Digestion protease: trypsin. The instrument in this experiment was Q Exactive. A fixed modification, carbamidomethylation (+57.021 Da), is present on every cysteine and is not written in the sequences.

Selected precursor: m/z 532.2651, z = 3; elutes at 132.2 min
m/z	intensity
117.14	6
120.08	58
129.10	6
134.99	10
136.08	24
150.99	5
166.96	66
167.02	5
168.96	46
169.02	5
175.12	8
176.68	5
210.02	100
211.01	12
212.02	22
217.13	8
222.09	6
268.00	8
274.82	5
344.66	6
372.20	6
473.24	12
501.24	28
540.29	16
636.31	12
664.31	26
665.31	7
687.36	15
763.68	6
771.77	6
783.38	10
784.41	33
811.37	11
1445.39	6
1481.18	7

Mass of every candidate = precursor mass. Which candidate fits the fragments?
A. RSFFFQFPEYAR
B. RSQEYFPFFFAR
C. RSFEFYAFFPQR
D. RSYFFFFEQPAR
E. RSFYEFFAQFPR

(B)
How many b and y ions match? 1 for A, 8 for B, 1 for C, 1 for D and 1 for E.

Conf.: secure, 99%
Matched peaks:
* 175.12 = y1 +R
* 540.29 = y4 +FFA
* 687.36 = y5 +F
* 784.41 = y6 +P
* 372.20 = b3 +RSQ
* 501.24 = b4 +E
* 664.31 = b5 +Y
* 811.37 = b6 +F
* 473.24 = a4
* 783.38 = a6
* 120.08 = Imm-F
* 136.08 = Imm-Y